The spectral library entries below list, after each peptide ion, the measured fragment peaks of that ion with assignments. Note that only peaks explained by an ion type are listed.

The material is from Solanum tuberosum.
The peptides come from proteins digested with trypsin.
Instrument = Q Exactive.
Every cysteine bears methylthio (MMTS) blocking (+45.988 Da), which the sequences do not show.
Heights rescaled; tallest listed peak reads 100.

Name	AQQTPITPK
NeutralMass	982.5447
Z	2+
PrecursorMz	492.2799
147.11; 31 = y1
172.11; 9 = a2
200.10; 78 = b2
244.17; 100 = y2
311.14; 8 = b3-17
312.19; 43 = internal TPI
345.21; 48 = y3
413.24; 12 = internal TPIT
555.35; 72 = y5
656.40; 30 = y6
766.44; 12 = y7-18
767.43; 28 = y7-17
784.46; 33 = y7
895.49; 14 = y8-17
ID confidence: 0.99

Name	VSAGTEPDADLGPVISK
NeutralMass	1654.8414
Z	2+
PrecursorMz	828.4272
102.06; 8 = immonium E
234.15; 32 = y2
240.13; 19 = b3-18
288.12; 7 = internal GTE
347.23; 21 = y3
359.16; 6 = internal AGTE
398.20; 11 = b5-18
512.24; 9 = internal PDADL
527.25; 18 = b6-18
543.35; 27 = y5
556.31; 16 = y11(2+)
569.26; 7 = internal PDADLG
600.37; 42 = y6
713.46; 27 = y7
899.52; 16 = y9
1014.55; 8 = y10
1111.60; 100 = y11
1240.65; 8 = y12
ID confidence: 0.99

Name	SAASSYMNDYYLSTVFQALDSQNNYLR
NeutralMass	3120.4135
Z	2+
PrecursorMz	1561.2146
104.05; 10 = immonium M
131.08; 10 = a2
136.08; 52 = immonium Y
159.08; 26 = b2
175.12; 62 = y1
251.10; 12 = internal SY
288.20; 26 = y2
299.14; 18 = b4-18
317.15; 11 = b4
386.17; 17 = b5-18
442.16; 8 = internal DYY
496.19; 9 = internal SYMN
524.18; 20 = internal YMND
549.23; 27 = b6-18
556.20; 8 = internal NDYY
567.24; 13 = b6
679.34; 41 = y5
807.41; 20 = y6
894.44; 100 = y7
909.33; 10 = b9-18
927.35; 14 = b9
1009.47; 60 = y8
1072.40; 8 = b10-18
1122.56; 37 = y9
1193.59; 49 = y10
1304.62; 8 = y11-17
1321.65; 23 = y11
1468.72; 48 = y12
1567.79; 11 = y13
1668.83; 11 = y14
1755.86; 19 = y15
1868.94; 10 = y16
ID confidence: 0.99

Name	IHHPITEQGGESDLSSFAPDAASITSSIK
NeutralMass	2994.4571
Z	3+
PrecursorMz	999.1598
110.07; 13 = immonium H
120.08; 18 = immonium F
129.10; 5 = y1-18
185.09; 4 = internal PD-28
187.07; 5 = internal GE
213.09; 11 = internal PD
244.09; 4 = internal GGE
251.15; 16 = b2
275.12; 4 = internal HH
284.13; 14 = internal APD
348.20; 4 = internal HPI
370.20; 8 = b3-18
388.21; 34 = b3
434.26; 8 = y4
442.19; 4 = internal PDAAS
535.31; 18 = y5
545.29; 15 = y11(2+)
598.34; 12 = b5
600.29; 8 = b11(2+)
643.81; 4 = b12(2+)
648.39; 7 = y6
692.32; 9 = b13-18(2+)
701.32; 30 = b13(2+)
735.43; 16 = y7
748.86; 4 = b14-18(2+)
757.86; 16 = b14(2+)
792.38; 8 = b15-18(2+)
801.38; 8 = b15(2+)
806.46; 11 = y8
835.89; 10 = b16-18(2+)
844.89; 6 = b16(2+)
877.50; 17 = y9
909.43; 7 = b17-18(2+)
918.43; 5 = b17(2+)
953.95; 8 = b18(2+)
956.49; 10 = b8
992.53; 11 = y10
1070.54; 7 = b10
1089.58; 100 = y11
1160.62; 29 = y12
1199.58; 6 = b11
1307.68; 11 = y13
1394.71; 8 = y14
1401.64; 7 = b13
1481.74; 8 = y15
ID confidence: 0.99

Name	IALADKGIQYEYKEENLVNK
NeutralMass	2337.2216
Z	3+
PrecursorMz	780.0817
102.05; 6 = immonium E
129.10; 100 = y1-18
136.08; 34 = immonium Y
147.11; 28 = y1
244.13; 32 = y2-17
261.16; 64 = y2
298.21; 17 = b3
300.15; 8 = internal LAD
315.17; 6 = internal ADK
360.22; 13 = y3
568.80; 7 = y9(2+)
669.40; 6 = b7
718.71; 11 = y18(3+)
742.39; 7 = y19(3+)
845.44; 15 = y7
863.94; 9 = y14(2+)
927.99; 8 = y15(2+)
933.47; 6 = b16(2+)
973.53; 9 = y8
985.50; 8 = y16(2+)
1021.02; 11 = y17(2+)
1077.56; 9 = y18(2+)
1113.08; 6 = y19(2+)
1136.59; 8 = y9
ID confidence: 0.99